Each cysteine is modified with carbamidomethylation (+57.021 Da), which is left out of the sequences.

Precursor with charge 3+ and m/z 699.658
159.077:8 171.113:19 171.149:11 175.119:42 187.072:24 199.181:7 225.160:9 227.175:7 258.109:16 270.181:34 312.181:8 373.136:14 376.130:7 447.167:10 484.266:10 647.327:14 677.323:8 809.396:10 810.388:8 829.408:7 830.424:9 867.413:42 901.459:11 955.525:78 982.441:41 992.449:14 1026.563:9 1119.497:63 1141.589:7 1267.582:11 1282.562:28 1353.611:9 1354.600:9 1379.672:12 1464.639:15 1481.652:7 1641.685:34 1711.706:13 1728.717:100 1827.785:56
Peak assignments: 175.119 y1 | 312.181 y2 | 484.266 y4 | 647.327 y5 | 810.388 y6 | 867.413 y7 | 982.441 y8 | 1119.497 y9 | 1282.562 y10 | 1353.611 y11 | 1481.652 y12 | 1641.685 y13 | 1728.717 y14 | 1827.785 y15 | 992.449 y17^2 | 171.113 b2 | 270.181 b3 | 1464.639 y12-NH3 | 1711.706 y14-NH3 | 376.130 internal-SCQ | 447.167 internal-SCQA
Top hit: LGVVSCQAYHDGYYTAHR (0.99)
Chemical formula: C92H133N27O28S | Calculated mass: 2095.9534 Da | Matched intensity: 68% | Bonds covered: 16 of 17 | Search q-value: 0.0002 | Protein: Alkaline phosphatase D (phoD1, A0ABY3Z940) | Residues: 187-204 | Protein's organism: Streptomyces rimosus | Stretches of unproven order: T15-A16

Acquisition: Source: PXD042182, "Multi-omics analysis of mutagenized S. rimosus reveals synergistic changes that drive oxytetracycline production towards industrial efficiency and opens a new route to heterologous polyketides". The sample was obtained from Streptomyces rimosus subsp. rimosus. Recorded for this sample: material: cells. Proteins were proteolysed with trypsin. The instrument in this experiment was Q Exactive HF. Fragments with a clear isotope pattern were recalculated as singly charged ions.